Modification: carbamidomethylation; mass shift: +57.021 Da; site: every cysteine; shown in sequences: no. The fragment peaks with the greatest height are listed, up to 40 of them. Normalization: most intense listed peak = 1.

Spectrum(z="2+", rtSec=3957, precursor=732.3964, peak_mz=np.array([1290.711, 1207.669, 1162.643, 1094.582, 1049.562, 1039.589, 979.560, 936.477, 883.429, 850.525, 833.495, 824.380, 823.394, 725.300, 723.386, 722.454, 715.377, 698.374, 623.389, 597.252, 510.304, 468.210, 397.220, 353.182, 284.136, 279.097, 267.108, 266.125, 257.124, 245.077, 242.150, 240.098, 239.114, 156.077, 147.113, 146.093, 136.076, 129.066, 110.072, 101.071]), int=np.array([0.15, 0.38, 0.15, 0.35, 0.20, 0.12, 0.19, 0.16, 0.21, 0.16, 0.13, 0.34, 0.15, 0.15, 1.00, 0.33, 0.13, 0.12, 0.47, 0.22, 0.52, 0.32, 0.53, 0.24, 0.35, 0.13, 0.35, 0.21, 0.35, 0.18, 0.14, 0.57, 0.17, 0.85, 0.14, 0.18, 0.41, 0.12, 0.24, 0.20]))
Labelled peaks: 101.071: a1+, 110.072: imm. H, 156.077: y1+, 239.114: b2-H2O+, 240.098: b2-NH3+, 242.150: internal QL, 245.077: internal DE, 257.124: b2+, 266.125: y2-H2O+, 267.108: y2-NH3+, 284.136: y2+, 353.182: b3-NH3+, 397.220: y3+, 468.210: b4-NH3+, 510.304: y4+, 597.252: b5-NH3+, 623.389: y5+, 722.454: y6+, 723.386: prec-H2O++, 823.394: b7-H2O+, 824.380: b7-NH3+, 833.495: y7-NH3+, 936.477: b8-H2O+, 979.560: y8+, 1049.562: b9-H2O+, 1094.582: y9+, 1162.643: b10-H2O+, 1207.669: y10+, 1290.711: b11-H2O+
Possible peptides:
1) QQLDEQVLLLQH - very strong, 99%
Mods: none
Molecular formula: C64H106N18O21
Precursor mass error: +0.2 ppm
Bonds covered: 9 of 11
Observed mass: 1462.778 Da
Termini: one end was not made by the enzyme
Order taken from the database: E5-Q6

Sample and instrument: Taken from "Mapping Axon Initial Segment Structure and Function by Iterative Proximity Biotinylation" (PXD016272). The biological source of the sample is Rattus norvegicus. Recorded for this sample: strain: Sprague-Dawley; material: primary hippocampal neurons; extract: streptavidin pull-down of biotinylated proteins. The peptides come from proteins digested with trypsin. The technique used to fragment the peptides was HCD.